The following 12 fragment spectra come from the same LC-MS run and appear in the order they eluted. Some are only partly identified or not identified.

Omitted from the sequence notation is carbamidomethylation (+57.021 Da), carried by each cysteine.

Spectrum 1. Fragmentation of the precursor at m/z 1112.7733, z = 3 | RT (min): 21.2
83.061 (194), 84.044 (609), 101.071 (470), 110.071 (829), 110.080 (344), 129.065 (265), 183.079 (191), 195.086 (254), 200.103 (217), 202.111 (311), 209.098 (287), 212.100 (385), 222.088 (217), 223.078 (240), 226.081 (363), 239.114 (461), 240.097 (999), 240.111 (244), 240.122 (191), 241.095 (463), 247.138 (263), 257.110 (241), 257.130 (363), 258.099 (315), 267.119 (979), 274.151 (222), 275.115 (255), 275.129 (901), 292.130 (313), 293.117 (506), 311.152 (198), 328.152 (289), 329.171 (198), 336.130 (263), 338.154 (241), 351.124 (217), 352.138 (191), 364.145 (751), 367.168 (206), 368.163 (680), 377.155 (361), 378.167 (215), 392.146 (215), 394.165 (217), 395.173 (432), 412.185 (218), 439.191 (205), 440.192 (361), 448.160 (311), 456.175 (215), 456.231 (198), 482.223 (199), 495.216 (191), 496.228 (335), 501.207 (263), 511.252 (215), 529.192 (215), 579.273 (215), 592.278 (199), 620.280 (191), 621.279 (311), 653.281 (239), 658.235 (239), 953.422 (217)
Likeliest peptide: none found

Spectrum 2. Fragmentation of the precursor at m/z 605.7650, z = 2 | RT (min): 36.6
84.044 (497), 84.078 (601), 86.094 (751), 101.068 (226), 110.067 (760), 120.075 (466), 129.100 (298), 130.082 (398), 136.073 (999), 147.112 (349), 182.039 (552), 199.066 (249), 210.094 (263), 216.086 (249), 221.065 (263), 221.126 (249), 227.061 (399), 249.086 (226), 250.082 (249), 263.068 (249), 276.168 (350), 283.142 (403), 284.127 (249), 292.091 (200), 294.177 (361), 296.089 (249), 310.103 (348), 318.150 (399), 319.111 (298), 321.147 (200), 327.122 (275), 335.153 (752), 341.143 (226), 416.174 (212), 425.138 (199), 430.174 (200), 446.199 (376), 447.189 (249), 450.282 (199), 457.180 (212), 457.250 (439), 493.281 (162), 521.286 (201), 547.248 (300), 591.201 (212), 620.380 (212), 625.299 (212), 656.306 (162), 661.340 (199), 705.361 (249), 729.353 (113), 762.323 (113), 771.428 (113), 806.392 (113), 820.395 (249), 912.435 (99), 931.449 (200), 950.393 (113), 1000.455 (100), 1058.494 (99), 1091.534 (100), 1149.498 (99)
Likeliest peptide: DM(ox)QDTFYFK (strong, 90%)
Molecular formula: C55H75N11O18S
Explained intensity: 25%
Bond coverage: 6 of 8
Protein's organism: Helicobacter pylori
Residues the ladder does not order: D1-M2, T5-F6
Fragment matches: y1 147.112 | y2 294.177 | y3 457.250 | y5 705.361 | y6 820.395 | b2 263.068 | y1-18 129.100 | y1-17 130.082 | y2-18 276.168 | y7-17 931.449 | immonium Q-17 84.044 | immonium K-17 84.078 | immonium Q 101.068

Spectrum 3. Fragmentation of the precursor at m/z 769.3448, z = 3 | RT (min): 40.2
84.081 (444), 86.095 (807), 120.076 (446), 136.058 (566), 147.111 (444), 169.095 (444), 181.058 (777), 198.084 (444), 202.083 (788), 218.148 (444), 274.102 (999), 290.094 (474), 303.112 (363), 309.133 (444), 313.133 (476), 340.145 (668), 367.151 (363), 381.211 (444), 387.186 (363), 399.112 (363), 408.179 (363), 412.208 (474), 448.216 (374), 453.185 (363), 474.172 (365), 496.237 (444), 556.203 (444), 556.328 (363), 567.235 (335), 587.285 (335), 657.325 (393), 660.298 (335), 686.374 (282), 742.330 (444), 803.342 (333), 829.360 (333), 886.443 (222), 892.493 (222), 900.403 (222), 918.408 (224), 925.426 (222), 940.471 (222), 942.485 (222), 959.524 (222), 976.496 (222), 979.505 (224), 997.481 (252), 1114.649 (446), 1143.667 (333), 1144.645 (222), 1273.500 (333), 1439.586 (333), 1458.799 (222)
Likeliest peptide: MSSNLSSVVQDSNQSMDDYAK (strong, 90%)
Molecular formula: C92H148N26O39S2
Explained intensity: 18%
Bond coverage: 6 of 20
Residues the ladder does not order: M1-Q10, D11-Q14, S15-D17
Fragment matches: y1 147.111 | y2 218.148 | y3 381.211 | y4 496.237 | y7 829.360 | y11 1273.500 | immonium K-17 84.081 | immonium L/I 86.095

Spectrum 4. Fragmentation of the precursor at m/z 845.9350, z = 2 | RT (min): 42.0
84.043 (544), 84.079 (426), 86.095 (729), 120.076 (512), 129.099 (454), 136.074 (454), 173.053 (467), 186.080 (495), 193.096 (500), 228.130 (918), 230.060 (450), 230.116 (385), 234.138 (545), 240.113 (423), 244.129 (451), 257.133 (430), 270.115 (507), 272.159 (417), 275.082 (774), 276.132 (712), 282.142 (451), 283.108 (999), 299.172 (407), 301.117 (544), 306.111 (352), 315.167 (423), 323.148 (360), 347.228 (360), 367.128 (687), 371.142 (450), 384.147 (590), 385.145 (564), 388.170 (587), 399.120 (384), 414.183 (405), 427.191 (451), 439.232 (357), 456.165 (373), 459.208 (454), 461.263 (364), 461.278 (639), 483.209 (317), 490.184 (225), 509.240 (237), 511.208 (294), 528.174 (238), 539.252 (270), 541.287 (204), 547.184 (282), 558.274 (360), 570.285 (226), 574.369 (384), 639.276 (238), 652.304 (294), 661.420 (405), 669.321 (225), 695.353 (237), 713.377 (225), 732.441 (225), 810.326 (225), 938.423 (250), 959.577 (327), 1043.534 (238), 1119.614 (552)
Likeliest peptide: DGQTAVCNLASINLSK (very strong, 99%)
Molecular formula: C69H119N21O26S
Explained intensity: 40%
Bond coverage: 10 of 15
Protein's organism: Helicobacter pylori
Residues the ladder does not order: D1-G2, T4-V6, N8-L9, S15-K16
Fragment matches: y2 234.138 | y3 347.228 | y4 461.278 | y5 574.369 | y6 661.420 | y7 732.441 | y9 959.577 | y10 1119.614 | b2 173.053 | b3 301.117 | b3-18 283.108 | b4-18 384.147 | b4-17 385.145 | b5-17 456.165 | int. TAV 272.159 | int. NLA 299.172 | int. SIN 315.167 | int. CNL 388.170 | int. CNLA 459.208 | immonium Q-17 84.043 | immonium K-17 84.079 | immonium L/I 86.095

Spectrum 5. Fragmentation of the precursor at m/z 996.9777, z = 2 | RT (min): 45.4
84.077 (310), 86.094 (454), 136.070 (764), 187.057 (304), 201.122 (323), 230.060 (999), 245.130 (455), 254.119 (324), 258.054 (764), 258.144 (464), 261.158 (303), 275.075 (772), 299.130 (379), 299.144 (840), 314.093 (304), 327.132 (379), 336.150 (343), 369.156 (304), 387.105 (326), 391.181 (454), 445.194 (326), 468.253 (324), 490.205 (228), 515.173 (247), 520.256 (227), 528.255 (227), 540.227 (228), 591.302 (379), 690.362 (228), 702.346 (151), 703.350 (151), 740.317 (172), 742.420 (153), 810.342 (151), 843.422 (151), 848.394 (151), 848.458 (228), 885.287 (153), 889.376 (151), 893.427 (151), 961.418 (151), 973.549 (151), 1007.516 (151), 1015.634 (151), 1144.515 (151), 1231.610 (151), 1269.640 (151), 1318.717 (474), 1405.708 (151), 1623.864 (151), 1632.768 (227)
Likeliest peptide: CNEPSSPFLIQESLDEK (strong, 90%)
Molecular formula: C85H133N21O32S
Explained intensity: 34%
Bond coverage: 6 of 16
Protein's organism: Helicobacter pylori
Residues the ladder does not order: C1-N2, E3-S5, P7-I10, Q11-E12, S13-L14, D15-K17
Fragment matches: y3 391.181 | y5 591.302 | y7 848.394 | y11 1318.717 | y12 1405.708 | y12^2 703.350 | b2 275.075 | y2-18 258.144 | y6-18 702.346 | b2-17 258.054 | b3-17 387.105 | int. ESLD 445.194 | immonium K-17 84.077 | immonium L/I 86.094

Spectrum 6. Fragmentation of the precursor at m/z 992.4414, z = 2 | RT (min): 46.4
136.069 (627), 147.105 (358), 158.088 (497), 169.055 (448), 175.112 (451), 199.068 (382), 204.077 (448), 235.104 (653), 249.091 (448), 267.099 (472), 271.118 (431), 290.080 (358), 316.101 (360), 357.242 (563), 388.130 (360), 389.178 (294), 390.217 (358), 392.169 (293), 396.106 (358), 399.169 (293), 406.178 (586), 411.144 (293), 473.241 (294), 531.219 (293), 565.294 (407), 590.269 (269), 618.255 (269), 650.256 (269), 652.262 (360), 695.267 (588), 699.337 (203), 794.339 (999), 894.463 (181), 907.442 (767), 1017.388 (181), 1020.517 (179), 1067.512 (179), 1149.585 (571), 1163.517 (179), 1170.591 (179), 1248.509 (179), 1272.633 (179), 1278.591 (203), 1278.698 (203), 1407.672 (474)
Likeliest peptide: NAEDFEEEIIVCECAR (very strong, 99%)
Molecular formula: C81H126N22O32S2
Explained intensity: 34%
Bond coverage: 8 of 15
Residues the ladder does not order: N1-F5, C12-E13, C14-R16
Fragment matches: y3 406.178 | y5 695.267 | y6 794.339 | y7 907.442 | y8 1020.517 | y9 1149.585 | y10 1278.591 | y11 1407.672 | y3-17 389.178 | b2-17 169.055 | b11-17 1272.633 | a2 158.088

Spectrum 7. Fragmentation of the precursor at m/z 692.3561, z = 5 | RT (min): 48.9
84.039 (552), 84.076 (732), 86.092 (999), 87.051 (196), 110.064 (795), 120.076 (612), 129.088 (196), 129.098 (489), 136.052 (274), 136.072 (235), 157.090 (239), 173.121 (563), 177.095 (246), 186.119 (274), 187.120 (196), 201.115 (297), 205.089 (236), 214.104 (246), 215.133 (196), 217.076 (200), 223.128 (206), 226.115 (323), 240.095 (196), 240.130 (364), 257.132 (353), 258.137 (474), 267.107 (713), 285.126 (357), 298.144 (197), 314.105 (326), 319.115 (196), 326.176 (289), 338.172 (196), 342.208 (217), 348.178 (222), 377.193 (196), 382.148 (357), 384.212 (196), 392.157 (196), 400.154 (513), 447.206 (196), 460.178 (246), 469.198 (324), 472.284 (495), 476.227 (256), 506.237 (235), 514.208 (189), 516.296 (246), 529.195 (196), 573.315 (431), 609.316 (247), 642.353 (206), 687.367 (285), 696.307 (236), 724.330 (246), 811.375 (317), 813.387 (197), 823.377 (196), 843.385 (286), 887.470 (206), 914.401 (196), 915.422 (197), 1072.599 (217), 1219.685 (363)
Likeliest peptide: DFHEKGFNVIGVSIDSEQVHFAWKNTPVEK (weak, 60%)
Fragment matches: y4 472.284 | y5 573.315 | y6 687.367 | y9 1072.599 | y10 1219.685 | b3 400.154 | b4 529.195 | y2-18 258.137 | b3-18 382.148 | b6-18 696.307 | b7-18 843.385

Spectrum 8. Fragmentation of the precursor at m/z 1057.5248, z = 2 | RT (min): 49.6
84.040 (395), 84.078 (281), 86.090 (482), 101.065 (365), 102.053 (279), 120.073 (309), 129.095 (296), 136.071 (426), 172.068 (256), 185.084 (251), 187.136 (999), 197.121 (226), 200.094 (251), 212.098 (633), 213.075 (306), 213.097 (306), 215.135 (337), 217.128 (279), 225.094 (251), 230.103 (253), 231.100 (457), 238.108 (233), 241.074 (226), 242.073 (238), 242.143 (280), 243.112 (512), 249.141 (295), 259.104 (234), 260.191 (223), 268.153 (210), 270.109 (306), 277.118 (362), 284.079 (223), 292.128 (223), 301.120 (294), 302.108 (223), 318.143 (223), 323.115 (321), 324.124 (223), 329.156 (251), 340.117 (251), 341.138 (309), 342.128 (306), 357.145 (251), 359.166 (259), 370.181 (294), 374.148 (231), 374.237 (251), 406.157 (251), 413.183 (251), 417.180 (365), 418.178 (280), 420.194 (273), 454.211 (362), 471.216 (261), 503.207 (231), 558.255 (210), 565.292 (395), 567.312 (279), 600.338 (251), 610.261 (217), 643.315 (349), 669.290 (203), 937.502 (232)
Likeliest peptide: TLQTEAQEFESAYQNNLK (weak, 60%)
Fragment matches: y2 260.191 | y3 374.237 | y8 937.502 | b2 215.135 | b2-18 197.121 | immonium K-17 84.078 | immonium E 102.053

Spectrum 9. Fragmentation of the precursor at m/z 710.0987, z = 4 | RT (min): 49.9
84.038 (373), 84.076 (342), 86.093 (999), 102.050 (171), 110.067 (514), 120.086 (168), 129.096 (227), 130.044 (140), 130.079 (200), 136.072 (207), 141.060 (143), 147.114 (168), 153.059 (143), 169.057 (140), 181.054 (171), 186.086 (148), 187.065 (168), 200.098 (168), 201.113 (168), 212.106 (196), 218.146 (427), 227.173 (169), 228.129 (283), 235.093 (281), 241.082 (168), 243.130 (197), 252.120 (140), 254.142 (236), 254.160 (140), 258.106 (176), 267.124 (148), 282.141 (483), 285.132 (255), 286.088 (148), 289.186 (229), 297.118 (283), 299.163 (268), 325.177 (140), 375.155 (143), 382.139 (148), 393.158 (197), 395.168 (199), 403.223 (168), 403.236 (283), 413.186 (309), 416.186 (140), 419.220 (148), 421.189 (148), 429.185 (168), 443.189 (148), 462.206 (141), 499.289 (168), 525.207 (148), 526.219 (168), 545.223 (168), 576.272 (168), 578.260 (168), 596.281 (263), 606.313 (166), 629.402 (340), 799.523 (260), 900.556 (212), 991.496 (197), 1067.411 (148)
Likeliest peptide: EGLENAQESM(ox)QYFHQETGLLLNAAK (strong, 90%)
Molecular formula: C122H189N33O43S
Explained intensity: 28%
Bond coverage: 9 of 24
Residues the ladder does not order: E1-G2, L3-E4, N5-E16, G18-L19
Fragment matches: y1 147.114 | y2 218.146 | y3 289.186 | y4 403.236 | y6 629.402 | y8 799.523 | y9 900.556 | b2 187.065 | b4 429.185 | y5-17 499.289 | b2-18 169.057 | b3-18 282.141 | b5-17 526.219 | b6-18 596.281 | int. HQE 395.168 | int. AQES 416.186 | int. ENAQ 443.189

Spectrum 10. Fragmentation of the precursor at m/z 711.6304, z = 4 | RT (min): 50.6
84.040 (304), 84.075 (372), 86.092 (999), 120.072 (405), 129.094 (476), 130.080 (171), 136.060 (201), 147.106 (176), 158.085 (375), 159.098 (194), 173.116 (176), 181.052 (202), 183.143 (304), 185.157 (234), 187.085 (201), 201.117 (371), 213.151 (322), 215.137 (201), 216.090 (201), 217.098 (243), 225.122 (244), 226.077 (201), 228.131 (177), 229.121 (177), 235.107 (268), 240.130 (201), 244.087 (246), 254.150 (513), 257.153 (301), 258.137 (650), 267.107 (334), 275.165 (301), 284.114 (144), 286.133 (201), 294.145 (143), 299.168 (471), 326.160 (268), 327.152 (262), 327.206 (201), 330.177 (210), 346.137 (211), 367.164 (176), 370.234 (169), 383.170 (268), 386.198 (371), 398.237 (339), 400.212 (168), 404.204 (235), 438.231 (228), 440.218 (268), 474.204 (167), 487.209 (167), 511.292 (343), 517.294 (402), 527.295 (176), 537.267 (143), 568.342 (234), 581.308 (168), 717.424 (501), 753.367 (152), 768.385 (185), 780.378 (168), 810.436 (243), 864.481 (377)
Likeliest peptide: VLNALGEPIDGKGEIETNEFSLIEQK (strong, 90%)
Molecular formula: C125H203N31O44
Explained intensity: 32%
Bond coverage: 10 of 25
Protein's organism: Helicobacter pylori
Residues the ladder does not order: V1-L2, L5-G6, E7-E19, S21-L22
Fragment matches: y1 147.106 | y2 275.165 | y3 404.204 | y4 517.294 | y6 717.424 | y7 864.481 | b2 213.151 | b3 327.206 | b4 398.237 | b6 568.342 | y1-17 130.080 | y2-17 258.137 | y3-18 386.198 | a2 185.157 | int. IDG 286.133 | int. LNA 299.168 | int. PIDGK 511.292

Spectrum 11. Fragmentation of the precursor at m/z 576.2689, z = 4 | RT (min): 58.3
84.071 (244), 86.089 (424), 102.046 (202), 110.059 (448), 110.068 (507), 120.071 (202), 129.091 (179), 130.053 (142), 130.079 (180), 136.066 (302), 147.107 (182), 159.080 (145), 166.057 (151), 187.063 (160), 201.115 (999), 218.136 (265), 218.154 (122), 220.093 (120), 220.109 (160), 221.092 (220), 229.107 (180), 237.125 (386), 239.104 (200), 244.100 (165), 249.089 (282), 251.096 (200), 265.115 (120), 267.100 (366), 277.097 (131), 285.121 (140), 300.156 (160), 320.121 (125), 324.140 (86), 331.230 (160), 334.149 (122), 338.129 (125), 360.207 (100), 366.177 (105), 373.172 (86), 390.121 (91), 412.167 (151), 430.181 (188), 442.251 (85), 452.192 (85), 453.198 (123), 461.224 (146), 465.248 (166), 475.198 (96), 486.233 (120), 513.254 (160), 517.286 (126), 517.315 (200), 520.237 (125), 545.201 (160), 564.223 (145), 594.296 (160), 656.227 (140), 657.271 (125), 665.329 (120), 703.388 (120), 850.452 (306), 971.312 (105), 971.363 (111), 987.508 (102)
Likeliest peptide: DLVHEANEDYEHFWGELAK (strong, 90%)
Molecular formula: C104H144N26O34
Explained intensity: 12%
Bond coverage: 9 of 18
Residues the ladder does not order: D1-H4, N7-E11, G15-E16, A18-K19
Fragment matches: y2 218.154 | y3 331.230 | y5 517.286 | y6 703.388 | y7 850.452 | y8 987.508 | b4 465.248 | b5 594.296 | b6 665.329 | y4-18 442.251

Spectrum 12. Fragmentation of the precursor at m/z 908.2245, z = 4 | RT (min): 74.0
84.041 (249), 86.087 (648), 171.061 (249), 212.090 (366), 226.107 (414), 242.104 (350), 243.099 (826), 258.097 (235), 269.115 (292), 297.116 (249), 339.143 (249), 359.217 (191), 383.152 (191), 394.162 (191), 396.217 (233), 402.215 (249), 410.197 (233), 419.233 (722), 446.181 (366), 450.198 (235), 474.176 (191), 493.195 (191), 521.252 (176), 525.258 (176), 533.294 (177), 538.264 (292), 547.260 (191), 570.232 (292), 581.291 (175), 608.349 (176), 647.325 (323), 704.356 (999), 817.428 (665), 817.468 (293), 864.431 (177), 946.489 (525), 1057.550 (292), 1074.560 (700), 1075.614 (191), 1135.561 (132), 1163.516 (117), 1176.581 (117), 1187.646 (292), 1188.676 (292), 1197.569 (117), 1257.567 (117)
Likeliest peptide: TSAADFNNQTPQINQAQTLANTLIQELGNNPFR (strong, 90%)
Molecular formula: C155H245N47O54
Explained intensity: 38%
Bond coverage: 9 of 32
Residues the ladder does not order: T1-D5, F6-L23, P31-R33
Fragment matches: y3 419.233 | y4 533.294 | y5 647.325 | y6 704.356 | y7 817.428 | y8 946.489 | y9 1074.560 | y10 1187.646 | b5 446.181 | y3-17 402.215 | y9-17 1057.550 | b12-18 1257.567

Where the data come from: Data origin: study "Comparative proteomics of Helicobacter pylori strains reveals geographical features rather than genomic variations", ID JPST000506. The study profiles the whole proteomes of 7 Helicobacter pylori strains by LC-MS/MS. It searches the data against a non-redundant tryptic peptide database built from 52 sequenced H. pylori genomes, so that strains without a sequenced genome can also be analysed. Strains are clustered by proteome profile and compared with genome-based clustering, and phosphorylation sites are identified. The sample: organism: Helicobacter pylori. Peptides were produced with trypsin as the protease.